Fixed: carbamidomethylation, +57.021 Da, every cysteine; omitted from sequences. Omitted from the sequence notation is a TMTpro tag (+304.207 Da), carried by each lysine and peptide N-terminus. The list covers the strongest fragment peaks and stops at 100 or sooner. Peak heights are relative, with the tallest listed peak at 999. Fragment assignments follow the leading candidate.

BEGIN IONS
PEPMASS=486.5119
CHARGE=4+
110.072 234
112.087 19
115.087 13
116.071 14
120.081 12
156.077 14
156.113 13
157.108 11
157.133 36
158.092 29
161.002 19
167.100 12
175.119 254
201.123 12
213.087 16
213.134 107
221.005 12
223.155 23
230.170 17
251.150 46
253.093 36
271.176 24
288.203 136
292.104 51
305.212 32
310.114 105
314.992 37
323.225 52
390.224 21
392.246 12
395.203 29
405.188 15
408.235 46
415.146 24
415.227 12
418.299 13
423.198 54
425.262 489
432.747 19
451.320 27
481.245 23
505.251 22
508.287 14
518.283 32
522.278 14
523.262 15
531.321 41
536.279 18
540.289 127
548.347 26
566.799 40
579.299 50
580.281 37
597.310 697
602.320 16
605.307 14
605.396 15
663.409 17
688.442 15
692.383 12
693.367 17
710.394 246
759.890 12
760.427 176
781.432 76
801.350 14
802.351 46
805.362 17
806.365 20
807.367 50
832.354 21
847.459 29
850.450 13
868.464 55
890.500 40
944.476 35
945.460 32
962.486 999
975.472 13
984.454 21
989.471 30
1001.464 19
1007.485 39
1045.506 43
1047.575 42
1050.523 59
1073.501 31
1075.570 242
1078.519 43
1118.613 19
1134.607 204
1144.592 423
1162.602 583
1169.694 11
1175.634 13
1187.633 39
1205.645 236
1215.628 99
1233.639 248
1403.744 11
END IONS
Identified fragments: 175.119 (y1 +R) | 288.203 (y2 +L) | 425.262 (y3 +H) | 213.134 (y3++) | 540.289 (y4 +N(deam)) | 597.310 (y5 +G) | 710.394 (y6 +L) | 781.432 (y7 +A) | 868.464 (y8 +S) | 395.203 (y11+++ +SDL) | 392.246 (b1 +S) | 548.347 (b2 +R) | 760.427 (b4 +PD) | 847.459 (b5 +S) | 962.486 (b6 +D) | 1075.570 (b7 +L) | 1162.602 (b8 +S) | 1233.639 (b9 +A) | 1403.744 (b11 +LG) | 759.890 (b12++ +N(deam)) | 157.108 (y1-H2O) | 158.092 (y1-NH3) | 271.176 (y2-NH3) | 408.235 (y3-NH3) | 522.278 (y4-H2O) | 523.262 (y4-NH3) | 580.281 (y5-NH3) | 693.367 (y6-NH3) | 850.450 (y8-H2O) | 531.321 (b2-NH3) | 415.227 (b5-H2O++) | 944.476 (b6-H2O) | 945.460 (b6-NH3) | 1144.592 (b8-H2O) | 1215.628 (b9-H2O) | 1047.575 (a7) | 1134.607 (a8) | 1205.645 (a9) | 201.123 (LS internal) | 213.087 (PD internal) | 223.155 (HL-CO internal) | 251.150 (HL internal) | 253.093 (N(deam)H internal) | 310.114 (GN(deam)H internal) | 415.146 (PDSD internal) | 423.198 (LGN(deam)H internal) | 110.072 (imm. H) | 112.087 (imm. R-NH3) | 305.212 (intact tag)
Assignment: SRPDSDLSALGN(deam)HLR
Certainty: 99%
Chemical formula: C75[13C]7H136N24[15N]2O28
Explained intensity: 84%
Bonds covered: 13 of 14
From protein: Popeye domain-containing protein 2 isoform X2 (POPDC2, A0A9F2R448)
Location: 319-333

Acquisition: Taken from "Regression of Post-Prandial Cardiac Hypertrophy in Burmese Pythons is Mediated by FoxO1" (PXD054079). Sample source (organism): Python bivittatus. Sample conditions: material: heart ventricle tissue; mixed: pooled feeding timepoints (TMT multiplex). Protein digestion was performed with trypsin. Measured on Q Exactive HF-X. The software merged each recognised isotope cluster into one peak at charge 1.